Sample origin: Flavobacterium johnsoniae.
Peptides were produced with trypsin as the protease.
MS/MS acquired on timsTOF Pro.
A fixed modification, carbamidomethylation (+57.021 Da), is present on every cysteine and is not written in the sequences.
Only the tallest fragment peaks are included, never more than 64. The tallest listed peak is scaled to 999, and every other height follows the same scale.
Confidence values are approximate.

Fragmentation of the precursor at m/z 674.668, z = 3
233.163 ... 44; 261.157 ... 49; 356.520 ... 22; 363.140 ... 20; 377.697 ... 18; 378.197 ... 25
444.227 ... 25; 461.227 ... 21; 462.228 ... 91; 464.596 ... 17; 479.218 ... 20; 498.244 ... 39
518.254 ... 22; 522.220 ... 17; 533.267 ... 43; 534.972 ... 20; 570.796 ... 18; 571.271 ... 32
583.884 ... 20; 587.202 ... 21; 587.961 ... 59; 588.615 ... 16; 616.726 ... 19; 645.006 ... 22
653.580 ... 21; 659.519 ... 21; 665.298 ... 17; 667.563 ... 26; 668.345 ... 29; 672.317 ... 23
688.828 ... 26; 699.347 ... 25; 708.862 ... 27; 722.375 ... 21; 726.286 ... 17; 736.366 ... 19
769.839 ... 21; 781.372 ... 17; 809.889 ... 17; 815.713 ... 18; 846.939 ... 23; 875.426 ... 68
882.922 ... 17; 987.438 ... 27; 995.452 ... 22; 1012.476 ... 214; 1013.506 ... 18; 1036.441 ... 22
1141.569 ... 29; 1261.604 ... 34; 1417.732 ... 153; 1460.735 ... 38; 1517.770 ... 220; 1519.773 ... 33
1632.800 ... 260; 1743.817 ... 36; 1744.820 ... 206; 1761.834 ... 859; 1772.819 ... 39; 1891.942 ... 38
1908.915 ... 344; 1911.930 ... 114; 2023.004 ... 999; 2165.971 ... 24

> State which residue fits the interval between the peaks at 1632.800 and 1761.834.
The two peaks differ by 129.034; this matches glutamate (E), residue mass 129.043.

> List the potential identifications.
LFEDTYLKHDNLADATR
Confidence: firm

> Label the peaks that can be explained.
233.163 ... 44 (a2); 261.157 ... 49 (b2); 356.520 ... 22 (?); 363.140 ... 20 (?); 377.697 ... 18 (?); 378.197 ... 25 (?)
444.227 ... 25 (y4-H2O); 461.227 ... 21 (?); 462.228 ... 91 (y4); 464.596 ... 17 (?); 479.218 ... 20 (?); 498.244 ... 39 (?)
518.254 ... 22 (?); 522.220 ... 17 (?); 533.267 ... 43 (y5); 534.972 ... 20 (?); 570.796 ... 18 (y10++); 571.271 ... 32 (?)
583.884 ... 20 (?); 587.202 ... 21 (?); 587.961 ... 59 (?); 588.615 ... 16 (?); 616.726 ... 19 (?); 645.006 ... 22 (?)
653.580 ... 21 (?); 659.519 ... 21 (?); 665.298 ... 17 (?); 667.563 ... 26 (?); 668.345 ... 29 (?); 672.317 ... 23 (?)
688.828 ... 26 (b11++); 699.347 ... 25 (?); 708.862 ... 27 (y12++); 722.375 ... 21 (?); 726.286 ... 17 (?); 736.366 ... 19 (b12-H2O++)
769.839 ... 21 (?); 781.372 ... 17 (?); 809.889 ... 17 (?); 815.713 ... 18 (?); 846.939 ... 23 (?); 875.426 ... 68 (y8)
882.922 ... 17 (?); 987.438 ... 27 (?); 995.452 ... 22 (y9-NH3); 1012.476 ... 214 (y9); 1013.506 ... 18 (?); 1036.441 ... 22 (?)
1141.569 ... 29 (?); 1261.604 ... 34 (?); 1417.732 ... 153 (?); 1460.735 ... 38 (?); 1517.770 ... 220 (y13); 1519.773 ... 33 (?)
1632.800 ... 260 (y14); 1743.817 ... 36 (y15-H2O); 1744.820 ... 206 (y15-NH3); 1761.834 ... 859 (y15); 1772.819 ... 39 (?); 1891.942 ... 38 (?)
1908.915 ... 344 (y16); 1911.930 ... 114 (?); 2023.004 ... 999 (?); 2165.971 ... 24 (?)

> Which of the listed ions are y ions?
y4, y5, y8, y9, y10, y12, y13, y14, y15 and y16.